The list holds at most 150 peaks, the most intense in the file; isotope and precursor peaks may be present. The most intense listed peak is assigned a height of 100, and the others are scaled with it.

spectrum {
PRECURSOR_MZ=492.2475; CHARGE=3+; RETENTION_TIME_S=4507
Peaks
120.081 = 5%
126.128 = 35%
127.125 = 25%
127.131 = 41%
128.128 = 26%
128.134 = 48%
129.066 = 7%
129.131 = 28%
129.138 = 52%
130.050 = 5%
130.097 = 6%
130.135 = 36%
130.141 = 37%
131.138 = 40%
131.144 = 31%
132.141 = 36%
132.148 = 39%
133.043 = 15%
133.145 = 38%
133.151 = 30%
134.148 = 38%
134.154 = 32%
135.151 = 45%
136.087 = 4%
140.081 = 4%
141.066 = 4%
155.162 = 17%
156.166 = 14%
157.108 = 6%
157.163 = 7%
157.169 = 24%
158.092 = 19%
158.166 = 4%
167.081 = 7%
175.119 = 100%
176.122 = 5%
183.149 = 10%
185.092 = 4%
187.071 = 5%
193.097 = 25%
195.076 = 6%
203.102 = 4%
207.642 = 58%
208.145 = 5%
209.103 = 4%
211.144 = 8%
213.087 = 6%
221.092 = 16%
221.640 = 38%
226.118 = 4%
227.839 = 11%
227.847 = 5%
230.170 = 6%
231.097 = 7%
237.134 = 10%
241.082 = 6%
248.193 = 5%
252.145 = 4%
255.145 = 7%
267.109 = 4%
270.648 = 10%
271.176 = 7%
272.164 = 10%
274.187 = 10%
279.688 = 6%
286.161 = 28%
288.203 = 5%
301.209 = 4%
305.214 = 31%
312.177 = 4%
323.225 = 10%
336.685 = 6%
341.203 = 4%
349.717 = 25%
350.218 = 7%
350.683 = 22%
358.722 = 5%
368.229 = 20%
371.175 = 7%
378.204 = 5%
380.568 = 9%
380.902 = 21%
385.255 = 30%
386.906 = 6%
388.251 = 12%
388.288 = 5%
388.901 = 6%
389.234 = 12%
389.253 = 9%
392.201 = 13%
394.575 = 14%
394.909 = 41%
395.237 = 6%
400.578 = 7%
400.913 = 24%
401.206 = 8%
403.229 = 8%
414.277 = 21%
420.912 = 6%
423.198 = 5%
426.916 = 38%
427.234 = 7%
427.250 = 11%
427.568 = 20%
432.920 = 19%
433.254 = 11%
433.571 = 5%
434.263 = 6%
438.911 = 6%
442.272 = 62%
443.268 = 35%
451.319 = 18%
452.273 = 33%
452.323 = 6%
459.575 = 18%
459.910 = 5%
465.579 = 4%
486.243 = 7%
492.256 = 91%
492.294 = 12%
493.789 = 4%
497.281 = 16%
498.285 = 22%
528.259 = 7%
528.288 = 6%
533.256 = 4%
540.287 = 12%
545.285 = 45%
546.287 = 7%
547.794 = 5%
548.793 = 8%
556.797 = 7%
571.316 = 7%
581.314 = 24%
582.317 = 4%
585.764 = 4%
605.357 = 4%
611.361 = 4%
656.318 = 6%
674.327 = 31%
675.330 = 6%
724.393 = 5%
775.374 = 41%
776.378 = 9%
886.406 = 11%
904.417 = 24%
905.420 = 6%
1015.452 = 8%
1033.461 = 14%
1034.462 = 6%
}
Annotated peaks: 175.119 -> y1 +R, 288.203 -> y2 +L, 385.255 -> y3 +P, 545.285 -> y4 +C[Carbamidomethyl], 674.327 -> y5 +E, 775.374 -> y6 +T, 904.417 -> y7 +E, 1033.461 -> y8 +E, 442.272 -> b1 +[TMTpro]-H, 221.640 -> b1 2+, 571.316 -> b2 +E, 286.161 -> b2 2+, 350.683 -> b3 2+ +E, 401.206 -> b4 2+ +T, 157.108 -> y1-H2O, 158.092 -> y1-NH3, 271.176 -> y2-NH3, 368.229 -> y3-NH3, 528.259 -> y4-NH3, 656.318 -> y5-H2O, 886.406 -> y7-H2O, 1015.452 -> y8-H2O, 392.201 -> b4-H2O 2+, 414.277 -> a1, 486.243 -> precursor-H2O 3+, 371.175 -> C[Carbamidomethyl]PL internal, 133.043 -> imm(C(cam)), 305.214 -> cleaved tag, 126.128 -> tag reporter, 127.125 -> tag reporter, 127.131 -> tag reporter, 128.128 -> tag reporter, 128.134 -> tag reporter, 129.131 -> tag reporter, 129.138 -> tag reporter, 130.135 -> tag reporter, 130.141 -> tag reporter, 131.138 -> tag reporter, 131.144 -> tag reporter, 132.141 -> tag reporter, 132.148 -> tag reporter, 133.145 -> tag reporter, 133.151 -> tag reporter, 134.148 -> tag reporter, 134.154 -> tag reporter, 135.151 -> tag reporter, 176.122 -> y1 13C, 546.287 -> y4 13C, 675.330 -> y5 13C, 776.378 -> y6 13C, 905.420 -> y7 13C, 1034.462 -> y8 13C
Rank 1: [TMTpro]-HEETEC[Carbamidomethyl]PLR (99%)
Calculated mass: 1473.7207 Da
Cleavages seen: 8 of 8
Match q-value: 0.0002
Protein: TRAF-type zinc finger domain-containing protein 1 (TRAFD1, O14545)
Organism: Homo sapiens
Order not shown by the fragments: none

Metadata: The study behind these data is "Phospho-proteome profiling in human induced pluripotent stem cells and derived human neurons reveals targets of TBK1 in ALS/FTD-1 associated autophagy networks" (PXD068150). Organism: Homo sapiens. Sample conditions: method: TMTpro 18-plex, Orbitrap HCD MS2. Protease used: trypsin. The spectra were recorded with HCD fragmentation.